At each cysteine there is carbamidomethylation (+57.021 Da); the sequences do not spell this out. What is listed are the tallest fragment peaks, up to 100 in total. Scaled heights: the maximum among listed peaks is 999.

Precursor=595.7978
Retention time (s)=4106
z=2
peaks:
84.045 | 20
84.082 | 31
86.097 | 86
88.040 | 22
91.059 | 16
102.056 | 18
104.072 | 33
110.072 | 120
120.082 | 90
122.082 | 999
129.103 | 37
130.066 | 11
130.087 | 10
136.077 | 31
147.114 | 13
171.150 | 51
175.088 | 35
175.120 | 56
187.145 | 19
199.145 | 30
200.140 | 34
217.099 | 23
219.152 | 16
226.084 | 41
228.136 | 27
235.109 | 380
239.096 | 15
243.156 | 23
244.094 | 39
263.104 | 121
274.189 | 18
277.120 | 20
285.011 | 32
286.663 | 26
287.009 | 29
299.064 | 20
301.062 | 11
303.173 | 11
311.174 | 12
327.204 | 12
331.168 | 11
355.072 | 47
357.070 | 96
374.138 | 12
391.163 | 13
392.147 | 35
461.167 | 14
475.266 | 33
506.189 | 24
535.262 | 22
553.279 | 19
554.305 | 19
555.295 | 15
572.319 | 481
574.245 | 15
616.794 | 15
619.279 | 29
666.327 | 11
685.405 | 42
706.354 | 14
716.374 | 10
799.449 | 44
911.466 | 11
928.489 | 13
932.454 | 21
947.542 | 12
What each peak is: y1 +R at 175.120, y2 +V at 274.189, y4 +SN at 475.266, y5 +P at 572.319, y5 2+ at 286.663, y6 +L at 685.405, y7 +N at 799.449, y8 +E at 928.489, b2 +DF at 263.104, b3 +E at 392.147, b4 +N at 506.189, b5 +L at 619.279, y5-H2O at 554.305, y5-NH3 at 555.295, y8-NH3 at 911.466, b3-H2O at 374.138, a1 at 88.040, a2 at 235.109, NL-CO internal at 200.140, EN-H2O internal at 226.084, NL internal at 228.136, EN internal at 244.094, FE internal at 277.120, FEN internal at 391.163, E-H2O immonium at 84.045, L/I immonium at 86.097, E immonium at 102.056, F immonium at 120.082
Possible identities:
1) DFENLPSNVR - 0.99
Mods: none; Molecular formula: C51H79N15O18; Calculated mass: 1189.5728 Da; Intensity explained: 48%; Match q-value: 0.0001; Protein match: Secreted protein, putative (IscW_ISCW015203, B7QNY5); Protein positions: 222-231; Protein's organism: Ixodes scapularis; Measured neutral mass: 1189.581 Da; Order taken from the database: D1-F2, S7-N8

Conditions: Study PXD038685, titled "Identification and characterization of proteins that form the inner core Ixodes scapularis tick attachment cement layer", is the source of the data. Organisms in this study: Ixodes scapularis and Oryctolagus cuniculus. Sample details: extract: urea protein extract, trypsin digest. Proteins were digested with trypsin. Which instrument? Q Exactive HF.